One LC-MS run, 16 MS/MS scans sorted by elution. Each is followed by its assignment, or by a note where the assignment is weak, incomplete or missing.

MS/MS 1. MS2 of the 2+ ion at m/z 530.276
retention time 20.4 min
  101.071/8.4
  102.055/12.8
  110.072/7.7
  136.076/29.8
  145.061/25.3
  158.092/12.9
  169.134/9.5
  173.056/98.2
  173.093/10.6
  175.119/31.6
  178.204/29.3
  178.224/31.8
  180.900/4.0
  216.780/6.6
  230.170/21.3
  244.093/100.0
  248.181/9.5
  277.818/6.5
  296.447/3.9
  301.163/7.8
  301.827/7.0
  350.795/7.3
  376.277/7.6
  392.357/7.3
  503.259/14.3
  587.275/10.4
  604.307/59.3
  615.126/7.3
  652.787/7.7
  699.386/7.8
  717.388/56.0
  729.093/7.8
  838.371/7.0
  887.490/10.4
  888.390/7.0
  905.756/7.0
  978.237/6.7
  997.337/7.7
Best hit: unknown

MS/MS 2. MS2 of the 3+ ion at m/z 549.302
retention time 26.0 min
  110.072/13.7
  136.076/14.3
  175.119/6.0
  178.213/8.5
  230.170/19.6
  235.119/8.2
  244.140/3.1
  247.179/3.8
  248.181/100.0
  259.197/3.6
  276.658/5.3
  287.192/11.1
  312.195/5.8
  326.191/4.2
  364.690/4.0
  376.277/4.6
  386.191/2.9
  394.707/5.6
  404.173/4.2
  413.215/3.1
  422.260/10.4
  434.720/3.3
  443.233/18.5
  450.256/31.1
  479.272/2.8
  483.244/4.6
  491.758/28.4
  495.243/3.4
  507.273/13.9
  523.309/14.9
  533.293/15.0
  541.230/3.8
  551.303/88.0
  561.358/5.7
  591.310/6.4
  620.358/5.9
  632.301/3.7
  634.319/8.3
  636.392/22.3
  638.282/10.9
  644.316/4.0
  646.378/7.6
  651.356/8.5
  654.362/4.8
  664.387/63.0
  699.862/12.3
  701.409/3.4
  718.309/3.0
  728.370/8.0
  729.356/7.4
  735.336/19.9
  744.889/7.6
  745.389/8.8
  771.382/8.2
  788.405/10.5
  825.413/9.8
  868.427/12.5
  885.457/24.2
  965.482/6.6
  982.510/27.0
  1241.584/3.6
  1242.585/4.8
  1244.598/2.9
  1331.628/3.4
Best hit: unassigned

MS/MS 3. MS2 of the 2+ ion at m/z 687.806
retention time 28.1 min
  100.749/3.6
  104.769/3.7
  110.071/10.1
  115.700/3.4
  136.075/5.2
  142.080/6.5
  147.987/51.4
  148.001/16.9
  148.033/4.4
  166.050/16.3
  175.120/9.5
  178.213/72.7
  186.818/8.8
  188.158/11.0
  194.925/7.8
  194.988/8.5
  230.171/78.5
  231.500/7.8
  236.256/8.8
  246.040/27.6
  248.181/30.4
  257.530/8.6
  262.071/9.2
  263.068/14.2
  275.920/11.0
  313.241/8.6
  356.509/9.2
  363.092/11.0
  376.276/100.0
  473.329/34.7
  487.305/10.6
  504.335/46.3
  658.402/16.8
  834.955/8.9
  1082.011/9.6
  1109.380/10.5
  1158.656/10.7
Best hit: none found

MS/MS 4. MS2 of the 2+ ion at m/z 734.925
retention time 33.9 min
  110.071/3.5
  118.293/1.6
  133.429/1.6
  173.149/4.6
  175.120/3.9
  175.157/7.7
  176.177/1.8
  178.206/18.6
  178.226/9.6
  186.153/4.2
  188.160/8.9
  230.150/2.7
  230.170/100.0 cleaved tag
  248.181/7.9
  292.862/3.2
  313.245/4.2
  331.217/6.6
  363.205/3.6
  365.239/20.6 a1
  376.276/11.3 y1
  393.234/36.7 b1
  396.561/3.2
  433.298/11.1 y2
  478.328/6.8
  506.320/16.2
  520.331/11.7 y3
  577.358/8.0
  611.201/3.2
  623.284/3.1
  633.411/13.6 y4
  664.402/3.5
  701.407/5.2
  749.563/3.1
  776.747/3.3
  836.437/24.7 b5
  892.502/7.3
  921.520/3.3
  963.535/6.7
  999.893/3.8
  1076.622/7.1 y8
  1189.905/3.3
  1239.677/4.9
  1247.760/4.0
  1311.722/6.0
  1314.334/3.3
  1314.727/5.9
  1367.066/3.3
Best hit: (+229.16)-YDQISLSGK(+229.16) (confidence 0.70); else something unlisted (confidence 0.30)

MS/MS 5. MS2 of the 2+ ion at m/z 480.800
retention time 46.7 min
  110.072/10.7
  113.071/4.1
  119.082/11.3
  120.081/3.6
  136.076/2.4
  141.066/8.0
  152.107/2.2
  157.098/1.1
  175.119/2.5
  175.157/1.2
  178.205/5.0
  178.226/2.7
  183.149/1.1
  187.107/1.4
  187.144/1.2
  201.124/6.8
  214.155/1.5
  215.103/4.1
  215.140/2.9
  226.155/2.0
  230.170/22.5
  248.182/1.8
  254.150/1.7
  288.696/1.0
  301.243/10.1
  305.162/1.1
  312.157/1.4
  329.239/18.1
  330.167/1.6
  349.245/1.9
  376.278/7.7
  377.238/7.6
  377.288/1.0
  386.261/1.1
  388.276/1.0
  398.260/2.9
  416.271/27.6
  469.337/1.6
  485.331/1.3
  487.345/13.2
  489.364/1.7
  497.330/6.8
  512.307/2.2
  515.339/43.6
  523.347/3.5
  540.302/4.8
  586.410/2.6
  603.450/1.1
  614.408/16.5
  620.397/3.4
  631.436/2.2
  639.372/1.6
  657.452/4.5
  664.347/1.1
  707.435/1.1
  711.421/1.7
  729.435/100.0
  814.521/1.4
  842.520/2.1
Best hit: unassigned

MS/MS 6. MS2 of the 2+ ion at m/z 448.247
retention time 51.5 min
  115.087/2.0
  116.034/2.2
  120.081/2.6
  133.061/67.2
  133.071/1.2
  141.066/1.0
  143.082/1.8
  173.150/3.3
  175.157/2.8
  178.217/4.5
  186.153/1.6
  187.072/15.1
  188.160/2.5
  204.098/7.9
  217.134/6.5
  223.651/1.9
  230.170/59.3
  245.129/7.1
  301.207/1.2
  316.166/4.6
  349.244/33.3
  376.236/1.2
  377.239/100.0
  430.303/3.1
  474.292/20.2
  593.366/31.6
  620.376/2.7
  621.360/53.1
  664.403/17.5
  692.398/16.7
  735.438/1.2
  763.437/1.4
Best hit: none found

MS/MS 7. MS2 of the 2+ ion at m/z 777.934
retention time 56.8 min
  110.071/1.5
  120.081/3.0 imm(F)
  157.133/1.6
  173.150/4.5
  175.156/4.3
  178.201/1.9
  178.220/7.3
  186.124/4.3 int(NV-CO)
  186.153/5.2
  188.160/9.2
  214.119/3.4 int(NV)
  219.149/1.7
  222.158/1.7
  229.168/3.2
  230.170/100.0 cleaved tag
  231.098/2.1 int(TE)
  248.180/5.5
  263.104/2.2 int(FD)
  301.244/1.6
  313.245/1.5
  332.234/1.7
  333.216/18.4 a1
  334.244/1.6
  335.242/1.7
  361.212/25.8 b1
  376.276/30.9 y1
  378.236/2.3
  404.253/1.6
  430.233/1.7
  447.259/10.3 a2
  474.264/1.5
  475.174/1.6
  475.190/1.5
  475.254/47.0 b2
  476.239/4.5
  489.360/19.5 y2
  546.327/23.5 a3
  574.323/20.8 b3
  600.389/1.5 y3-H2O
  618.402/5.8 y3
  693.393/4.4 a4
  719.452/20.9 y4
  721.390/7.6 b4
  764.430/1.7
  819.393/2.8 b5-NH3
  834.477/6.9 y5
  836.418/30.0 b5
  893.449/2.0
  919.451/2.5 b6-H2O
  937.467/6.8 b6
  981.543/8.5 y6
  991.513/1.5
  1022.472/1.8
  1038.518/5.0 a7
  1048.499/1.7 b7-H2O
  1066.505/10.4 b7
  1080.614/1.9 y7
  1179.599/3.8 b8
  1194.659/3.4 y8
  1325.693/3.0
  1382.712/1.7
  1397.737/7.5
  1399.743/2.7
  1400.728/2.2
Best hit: (+229.16)-MNVFDTELK(+229.16) (confidence 0.99)
Modifications: a TMT 6/10/11-plex tag on the N-terminus and a TMT 6/10/11-plex tag on K9
Bond coverage: 8 of 8
Organism: Mus musculus

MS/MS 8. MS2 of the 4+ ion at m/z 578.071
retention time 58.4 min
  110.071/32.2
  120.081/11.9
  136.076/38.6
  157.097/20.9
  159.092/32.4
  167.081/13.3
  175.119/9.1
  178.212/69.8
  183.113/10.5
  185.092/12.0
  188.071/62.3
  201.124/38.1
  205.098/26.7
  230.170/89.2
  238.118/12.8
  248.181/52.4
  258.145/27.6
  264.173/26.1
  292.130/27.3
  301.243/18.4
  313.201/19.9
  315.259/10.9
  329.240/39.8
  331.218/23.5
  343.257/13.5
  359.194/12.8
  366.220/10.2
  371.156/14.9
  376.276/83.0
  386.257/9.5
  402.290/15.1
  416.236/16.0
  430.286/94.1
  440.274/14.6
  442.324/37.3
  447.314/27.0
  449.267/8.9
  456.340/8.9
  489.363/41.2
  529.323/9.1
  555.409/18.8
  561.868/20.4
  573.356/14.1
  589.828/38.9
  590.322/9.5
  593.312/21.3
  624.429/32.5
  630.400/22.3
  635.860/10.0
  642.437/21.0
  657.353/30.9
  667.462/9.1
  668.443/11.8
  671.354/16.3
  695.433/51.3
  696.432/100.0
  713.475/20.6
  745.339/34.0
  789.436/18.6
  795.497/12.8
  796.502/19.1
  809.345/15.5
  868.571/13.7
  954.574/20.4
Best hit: none found

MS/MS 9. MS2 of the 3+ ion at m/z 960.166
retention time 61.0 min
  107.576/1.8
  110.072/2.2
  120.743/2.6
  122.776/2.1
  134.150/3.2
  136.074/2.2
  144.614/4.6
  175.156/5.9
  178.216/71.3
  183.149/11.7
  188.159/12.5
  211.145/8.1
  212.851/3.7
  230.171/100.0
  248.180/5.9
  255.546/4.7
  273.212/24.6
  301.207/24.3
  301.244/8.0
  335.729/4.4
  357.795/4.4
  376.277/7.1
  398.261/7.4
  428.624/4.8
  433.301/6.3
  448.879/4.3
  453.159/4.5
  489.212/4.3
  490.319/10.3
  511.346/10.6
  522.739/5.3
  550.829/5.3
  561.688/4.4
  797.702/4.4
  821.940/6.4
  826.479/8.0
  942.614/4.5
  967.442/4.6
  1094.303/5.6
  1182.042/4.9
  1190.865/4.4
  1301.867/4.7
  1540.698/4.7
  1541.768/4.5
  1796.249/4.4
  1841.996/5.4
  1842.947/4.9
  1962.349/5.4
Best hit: unidentified

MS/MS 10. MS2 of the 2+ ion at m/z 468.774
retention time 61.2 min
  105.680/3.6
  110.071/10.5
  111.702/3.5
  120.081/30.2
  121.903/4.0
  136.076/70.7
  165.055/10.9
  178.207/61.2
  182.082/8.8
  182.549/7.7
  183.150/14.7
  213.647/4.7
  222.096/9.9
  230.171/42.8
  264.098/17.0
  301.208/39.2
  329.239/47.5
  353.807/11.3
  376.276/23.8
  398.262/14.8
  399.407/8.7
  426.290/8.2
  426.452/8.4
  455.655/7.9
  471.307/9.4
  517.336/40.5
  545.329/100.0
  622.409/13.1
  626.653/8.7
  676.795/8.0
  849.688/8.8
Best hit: unassigned

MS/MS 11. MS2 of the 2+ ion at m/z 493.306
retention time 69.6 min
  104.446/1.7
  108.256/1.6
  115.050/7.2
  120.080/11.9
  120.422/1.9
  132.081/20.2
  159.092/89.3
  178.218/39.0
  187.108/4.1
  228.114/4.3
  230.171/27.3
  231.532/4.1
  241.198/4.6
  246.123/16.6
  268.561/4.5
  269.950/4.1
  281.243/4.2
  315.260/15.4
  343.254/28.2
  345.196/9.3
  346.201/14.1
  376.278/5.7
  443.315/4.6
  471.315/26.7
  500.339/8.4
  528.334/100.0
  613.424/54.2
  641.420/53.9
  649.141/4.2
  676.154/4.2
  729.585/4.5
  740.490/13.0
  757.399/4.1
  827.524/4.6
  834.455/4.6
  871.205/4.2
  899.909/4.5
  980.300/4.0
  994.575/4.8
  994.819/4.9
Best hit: no reliable match

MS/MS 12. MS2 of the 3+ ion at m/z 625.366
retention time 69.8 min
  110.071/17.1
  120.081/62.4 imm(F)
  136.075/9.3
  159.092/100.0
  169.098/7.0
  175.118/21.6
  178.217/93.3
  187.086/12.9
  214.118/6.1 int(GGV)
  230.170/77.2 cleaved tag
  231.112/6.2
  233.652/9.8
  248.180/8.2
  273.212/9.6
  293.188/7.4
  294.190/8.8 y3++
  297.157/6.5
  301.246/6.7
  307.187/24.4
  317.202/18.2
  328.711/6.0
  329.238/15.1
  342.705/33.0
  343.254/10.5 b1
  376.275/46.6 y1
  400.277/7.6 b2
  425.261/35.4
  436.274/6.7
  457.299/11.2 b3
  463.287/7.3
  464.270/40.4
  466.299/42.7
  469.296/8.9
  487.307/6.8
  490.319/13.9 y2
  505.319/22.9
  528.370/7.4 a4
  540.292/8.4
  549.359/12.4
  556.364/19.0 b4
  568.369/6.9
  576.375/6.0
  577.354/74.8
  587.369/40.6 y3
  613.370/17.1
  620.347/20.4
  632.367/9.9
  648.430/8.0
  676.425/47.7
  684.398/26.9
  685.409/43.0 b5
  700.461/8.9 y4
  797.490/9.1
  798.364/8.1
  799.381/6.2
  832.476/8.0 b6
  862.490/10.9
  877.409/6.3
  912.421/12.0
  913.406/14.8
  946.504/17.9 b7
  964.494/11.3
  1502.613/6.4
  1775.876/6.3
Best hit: (+229.16)-LGGVEFNIDLPNK(+229.16) (confidence 0.99)
Modifications: a TMT 6/10/11-plex tag on the N-terminus and a TMT 6/10/11-plex tag on K13
Bond coverage: 11 of 12
Organism: Mus musculus
Probable co-eluting peptide: (+229.16)-SFLVWVNEEDHLR, 3+, precursor 625.00. Ions: y1 at 175.118, y3 at 425.261, b2 at 464.270, y4 at 540.292, b3 at 577.354, b4 at 676.425, y7 at 912.421

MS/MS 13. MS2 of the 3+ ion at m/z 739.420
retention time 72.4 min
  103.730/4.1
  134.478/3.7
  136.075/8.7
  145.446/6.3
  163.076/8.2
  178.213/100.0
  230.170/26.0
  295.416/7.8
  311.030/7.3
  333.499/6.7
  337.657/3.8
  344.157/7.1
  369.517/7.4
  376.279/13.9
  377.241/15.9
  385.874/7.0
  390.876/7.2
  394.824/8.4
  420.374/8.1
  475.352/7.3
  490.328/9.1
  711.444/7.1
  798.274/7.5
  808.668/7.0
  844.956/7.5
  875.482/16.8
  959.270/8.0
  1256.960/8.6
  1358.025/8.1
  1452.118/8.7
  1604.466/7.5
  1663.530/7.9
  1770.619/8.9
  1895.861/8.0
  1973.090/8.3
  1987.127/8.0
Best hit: unassigned

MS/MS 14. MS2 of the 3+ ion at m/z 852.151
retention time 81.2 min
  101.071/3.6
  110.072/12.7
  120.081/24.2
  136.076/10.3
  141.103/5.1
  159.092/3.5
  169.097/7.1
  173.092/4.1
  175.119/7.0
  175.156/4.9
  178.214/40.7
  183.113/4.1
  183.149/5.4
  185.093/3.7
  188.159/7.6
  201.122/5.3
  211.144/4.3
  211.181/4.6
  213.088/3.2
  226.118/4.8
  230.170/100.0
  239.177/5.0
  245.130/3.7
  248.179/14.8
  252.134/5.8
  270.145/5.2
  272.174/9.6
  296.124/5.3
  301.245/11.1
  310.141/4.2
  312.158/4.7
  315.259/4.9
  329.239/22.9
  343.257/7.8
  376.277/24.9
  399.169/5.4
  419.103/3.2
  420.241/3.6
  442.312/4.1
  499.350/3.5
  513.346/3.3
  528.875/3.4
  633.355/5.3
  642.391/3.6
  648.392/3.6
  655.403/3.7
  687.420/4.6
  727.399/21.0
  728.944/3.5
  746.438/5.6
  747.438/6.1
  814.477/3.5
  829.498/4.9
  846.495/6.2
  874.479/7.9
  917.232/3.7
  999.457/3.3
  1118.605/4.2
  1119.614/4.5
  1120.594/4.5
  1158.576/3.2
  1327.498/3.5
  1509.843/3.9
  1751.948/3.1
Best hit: unknown

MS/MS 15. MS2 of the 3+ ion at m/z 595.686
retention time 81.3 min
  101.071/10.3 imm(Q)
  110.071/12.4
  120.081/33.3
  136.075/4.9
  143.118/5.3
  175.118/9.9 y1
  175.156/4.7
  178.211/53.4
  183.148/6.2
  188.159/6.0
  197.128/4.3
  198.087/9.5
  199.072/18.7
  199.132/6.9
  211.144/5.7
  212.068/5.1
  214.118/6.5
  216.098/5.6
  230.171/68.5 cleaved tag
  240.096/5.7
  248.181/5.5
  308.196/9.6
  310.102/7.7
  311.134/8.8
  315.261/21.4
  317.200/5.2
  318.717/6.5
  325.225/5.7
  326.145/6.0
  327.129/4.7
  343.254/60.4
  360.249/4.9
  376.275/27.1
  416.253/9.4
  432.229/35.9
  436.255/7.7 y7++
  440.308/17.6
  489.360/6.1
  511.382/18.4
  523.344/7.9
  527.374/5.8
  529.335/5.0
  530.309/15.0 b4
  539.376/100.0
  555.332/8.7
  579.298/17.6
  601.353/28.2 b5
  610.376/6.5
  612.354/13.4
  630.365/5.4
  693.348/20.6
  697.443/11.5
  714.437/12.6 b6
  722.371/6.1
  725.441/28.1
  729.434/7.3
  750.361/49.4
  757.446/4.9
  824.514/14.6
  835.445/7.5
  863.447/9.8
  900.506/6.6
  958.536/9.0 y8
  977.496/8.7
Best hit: (+229.16)-GSGVALLSNVEQLLR (confidence 0.75); else something unlisted (confidence 0.25)

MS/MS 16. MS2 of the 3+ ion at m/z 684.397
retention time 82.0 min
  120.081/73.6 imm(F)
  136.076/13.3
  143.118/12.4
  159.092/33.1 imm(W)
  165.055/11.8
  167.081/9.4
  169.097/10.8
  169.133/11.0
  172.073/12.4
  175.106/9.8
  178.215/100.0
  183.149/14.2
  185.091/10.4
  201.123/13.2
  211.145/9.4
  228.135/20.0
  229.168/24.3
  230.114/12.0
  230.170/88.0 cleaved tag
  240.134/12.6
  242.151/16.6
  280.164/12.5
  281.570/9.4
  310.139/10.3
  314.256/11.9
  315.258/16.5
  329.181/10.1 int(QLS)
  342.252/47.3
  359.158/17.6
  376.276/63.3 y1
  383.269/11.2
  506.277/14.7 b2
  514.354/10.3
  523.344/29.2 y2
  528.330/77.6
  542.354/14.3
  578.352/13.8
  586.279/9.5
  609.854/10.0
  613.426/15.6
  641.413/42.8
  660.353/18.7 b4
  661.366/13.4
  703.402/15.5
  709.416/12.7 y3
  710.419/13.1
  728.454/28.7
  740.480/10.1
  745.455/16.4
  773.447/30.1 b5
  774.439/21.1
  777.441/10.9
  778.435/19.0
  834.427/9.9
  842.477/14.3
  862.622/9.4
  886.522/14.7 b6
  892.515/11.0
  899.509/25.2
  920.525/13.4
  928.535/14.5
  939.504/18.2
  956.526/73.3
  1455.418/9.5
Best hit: (+229.16)-FEPGILQLSQWFK(+229.16) (confidence 0.85); else something unlisted (confidence 0.15)
Modifications: a TMT 6/10/11-plex tag on the N-terminus and a TMT 6/10/11-plex tag on K13
Bond coverage: 7 of 12
Organism: Mus musculus

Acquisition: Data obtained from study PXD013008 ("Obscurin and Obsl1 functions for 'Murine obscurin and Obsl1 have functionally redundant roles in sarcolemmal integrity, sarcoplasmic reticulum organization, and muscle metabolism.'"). The sample was obtained from Mus musculus. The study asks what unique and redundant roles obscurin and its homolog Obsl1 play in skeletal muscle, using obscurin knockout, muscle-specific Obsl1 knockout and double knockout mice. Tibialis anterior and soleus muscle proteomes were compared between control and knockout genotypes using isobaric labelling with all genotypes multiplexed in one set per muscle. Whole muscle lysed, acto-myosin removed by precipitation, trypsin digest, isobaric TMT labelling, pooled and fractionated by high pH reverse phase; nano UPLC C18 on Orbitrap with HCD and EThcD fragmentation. Recorded for this sample: run type: fraction series; material: soleus muscle. Protease for the digest: trypsin. Spectra were recorded on LTQ Orbitrap Elite using HCD fragmentation.